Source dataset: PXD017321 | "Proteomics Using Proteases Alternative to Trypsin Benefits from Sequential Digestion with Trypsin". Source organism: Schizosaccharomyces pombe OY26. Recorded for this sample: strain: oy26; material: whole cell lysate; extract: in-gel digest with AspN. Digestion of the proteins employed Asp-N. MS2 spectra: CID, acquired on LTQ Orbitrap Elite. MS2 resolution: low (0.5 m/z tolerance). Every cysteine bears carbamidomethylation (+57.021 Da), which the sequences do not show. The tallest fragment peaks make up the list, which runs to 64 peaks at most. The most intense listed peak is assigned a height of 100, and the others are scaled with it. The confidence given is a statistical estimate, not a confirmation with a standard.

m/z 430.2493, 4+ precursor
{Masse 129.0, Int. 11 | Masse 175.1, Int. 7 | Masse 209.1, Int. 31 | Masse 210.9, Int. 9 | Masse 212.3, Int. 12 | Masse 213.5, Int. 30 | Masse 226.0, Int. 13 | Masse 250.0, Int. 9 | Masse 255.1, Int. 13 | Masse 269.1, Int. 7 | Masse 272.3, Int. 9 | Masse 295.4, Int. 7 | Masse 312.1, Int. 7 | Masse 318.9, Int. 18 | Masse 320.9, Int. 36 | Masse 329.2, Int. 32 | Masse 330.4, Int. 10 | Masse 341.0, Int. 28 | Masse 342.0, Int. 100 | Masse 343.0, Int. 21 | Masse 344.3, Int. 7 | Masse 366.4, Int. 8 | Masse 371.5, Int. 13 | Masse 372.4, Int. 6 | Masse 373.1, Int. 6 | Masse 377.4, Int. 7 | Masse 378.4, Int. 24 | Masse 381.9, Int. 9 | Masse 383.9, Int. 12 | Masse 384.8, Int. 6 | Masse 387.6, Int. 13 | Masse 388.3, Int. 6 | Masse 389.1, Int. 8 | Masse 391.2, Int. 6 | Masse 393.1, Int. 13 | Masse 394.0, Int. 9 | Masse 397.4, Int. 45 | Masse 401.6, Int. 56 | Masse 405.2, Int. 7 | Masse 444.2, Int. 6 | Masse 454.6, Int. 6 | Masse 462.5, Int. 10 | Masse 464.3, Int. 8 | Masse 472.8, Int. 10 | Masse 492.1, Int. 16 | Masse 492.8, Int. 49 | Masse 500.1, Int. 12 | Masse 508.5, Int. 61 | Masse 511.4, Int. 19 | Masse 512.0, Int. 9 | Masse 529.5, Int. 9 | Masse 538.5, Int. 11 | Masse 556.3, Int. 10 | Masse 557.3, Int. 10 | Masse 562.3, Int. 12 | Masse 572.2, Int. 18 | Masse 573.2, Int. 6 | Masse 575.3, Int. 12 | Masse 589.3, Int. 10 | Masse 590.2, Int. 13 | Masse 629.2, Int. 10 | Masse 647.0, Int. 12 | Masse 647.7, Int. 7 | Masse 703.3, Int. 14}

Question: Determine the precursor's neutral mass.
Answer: 1716.968 Da, the result of (m/z minus 1.00728) times 4.

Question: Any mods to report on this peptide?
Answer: No, none.

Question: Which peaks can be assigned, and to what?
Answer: 175.1 -> y1, 226.0 -> b2-18, 255.1 -> y2-17, 272.3 -> y2, 312.1 -> y3-17, 329.2 -> y3, 387.6 -> b7(2+), 472.8 -> y8(2+), 508.5 -> y9(2+) or b9(2+), 572.2 -> y10(2+) or y5-17, 575.3 -> b5, 589.3 -> y5, 629.2 -> y11(2+), 647.0 -> b11(2+), 703.3 -> y6 or b6

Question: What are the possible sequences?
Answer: DKAFLKALKNYPGPR (0.99)

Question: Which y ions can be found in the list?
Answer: y1, y2, y3, y5, y8 and y11.